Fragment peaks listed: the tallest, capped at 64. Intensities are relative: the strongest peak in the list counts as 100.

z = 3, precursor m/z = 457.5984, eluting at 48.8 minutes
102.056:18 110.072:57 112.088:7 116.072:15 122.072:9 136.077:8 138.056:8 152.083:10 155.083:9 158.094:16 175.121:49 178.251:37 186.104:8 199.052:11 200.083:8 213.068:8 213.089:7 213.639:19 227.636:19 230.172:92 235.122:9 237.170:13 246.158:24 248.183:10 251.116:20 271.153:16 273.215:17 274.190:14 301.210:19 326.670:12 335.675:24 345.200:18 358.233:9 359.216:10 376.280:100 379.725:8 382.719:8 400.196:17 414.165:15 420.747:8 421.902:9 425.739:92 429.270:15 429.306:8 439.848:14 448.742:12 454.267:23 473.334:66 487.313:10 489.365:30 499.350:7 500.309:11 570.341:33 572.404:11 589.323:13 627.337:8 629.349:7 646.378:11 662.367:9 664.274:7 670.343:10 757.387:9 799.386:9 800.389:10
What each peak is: 376.28 is y1 +K[TMT6plex] | 473.33 is y2 +P | 237.17 is y2 2+ | 572.40 is y3 +V | 454.27 is b2 +[TMT6plex]-SH | 227.64 is b2 2+ | 271.15 is b3 2+ +S | 670.34 is b4 +E | 335.68 is b4 2+ | 799.39 is b5 +E | 400.20 is b5 2+ | 326.67 is b4-H2O 2+ | 102.06 is imm. E | 110.07 is imm. H | 230.17 is intact tag
Plausible peptides:
1. [TMT6plex]-SHSEEVPK[TMT6plex] 99%
Modifications: a TMT 6/10/11-plex tag on the N-terminus and a TMT 6/10/11-plex tag on K8; Chemical formula: C54[13C]8H101N13[15N]2O19; Monoisotopic mass: 1369.7607 Da; Share of listed intensity explained: 40%; Backbone bonds with an ion: 6 of 7; Species: Desulfitobacterium hafniense; Precursor neutral mass: 1369.773 Da

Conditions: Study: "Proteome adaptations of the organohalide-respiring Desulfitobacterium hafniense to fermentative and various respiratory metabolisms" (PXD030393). Material from Desulfitobacterium hafniense DCB-2 was analysed. Conditions of this sample: strain: DCB-2; material: cells; extract: OFF-Gel peptide fraction; fraction: 05. Protease for the digest: trypsin. Spectra from Orbitrap Fusion Lumos, fragmentation method HCD.